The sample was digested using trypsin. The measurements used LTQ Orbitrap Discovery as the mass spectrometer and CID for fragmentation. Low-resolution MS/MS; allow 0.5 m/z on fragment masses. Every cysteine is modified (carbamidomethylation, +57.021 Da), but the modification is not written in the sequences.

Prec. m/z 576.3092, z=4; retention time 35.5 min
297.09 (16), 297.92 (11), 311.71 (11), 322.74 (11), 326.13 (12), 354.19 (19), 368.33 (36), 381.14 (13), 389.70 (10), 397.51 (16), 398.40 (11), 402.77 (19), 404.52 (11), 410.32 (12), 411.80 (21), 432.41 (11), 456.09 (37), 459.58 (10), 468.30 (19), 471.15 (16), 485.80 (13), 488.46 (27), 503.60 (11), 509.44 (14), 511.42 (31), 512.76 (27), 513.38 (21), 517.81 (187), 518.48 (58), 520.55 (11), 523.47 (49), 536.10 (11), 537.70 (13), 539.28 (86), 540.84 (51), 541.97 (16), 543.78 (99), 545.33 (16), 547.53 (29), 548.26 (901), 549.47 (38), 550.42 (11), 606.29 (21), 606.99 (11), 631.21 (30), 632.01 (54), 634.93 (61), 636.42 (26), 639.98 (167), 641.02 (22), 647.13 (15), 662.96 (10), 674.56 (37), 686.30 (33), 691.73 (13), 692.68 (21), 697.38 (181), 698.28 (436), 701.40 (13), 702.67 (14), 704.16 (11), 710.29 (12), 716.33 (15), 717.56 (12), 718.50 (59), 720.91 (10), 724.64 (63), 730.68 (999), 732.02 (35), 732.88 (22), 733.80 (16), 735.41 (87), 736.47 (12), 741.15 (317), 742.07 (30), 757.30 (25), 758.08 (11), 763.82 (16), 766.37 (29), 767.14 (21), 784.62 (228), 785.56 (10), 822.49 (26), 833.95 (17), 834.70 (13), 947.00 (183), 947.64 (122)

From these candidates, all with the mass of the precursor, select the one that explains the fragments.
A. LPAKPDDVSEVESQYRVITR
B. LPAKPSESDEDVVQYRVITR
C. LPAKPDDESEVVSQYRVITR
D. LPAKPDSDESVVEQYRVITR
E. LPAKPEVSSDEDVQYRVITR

Result: E, LPAKPEVSSDEDVQYRVITR. Number of matched b and y ions: 16 for A, 16 for B, 17 for C, 14 for D and 26 for E.

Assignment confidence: 99%
Assignments: 730.68 -> y19³⁺, 698.28 -> y18³⁺, 741.15 -> y12²⁺, 784.62 -> y13²⁺, 947.00 -> y16²⁺, 697.38 -> y11²⁺, 639.98 -> y10²⁺, 735.41 -> b7, 634.93 -> b12²⁺, 718.50 -> b7-NH3, 512.76 -> b10²⁺, 822.49 -> b8, 636.42 -> b6, 736.47 -> b7 M+1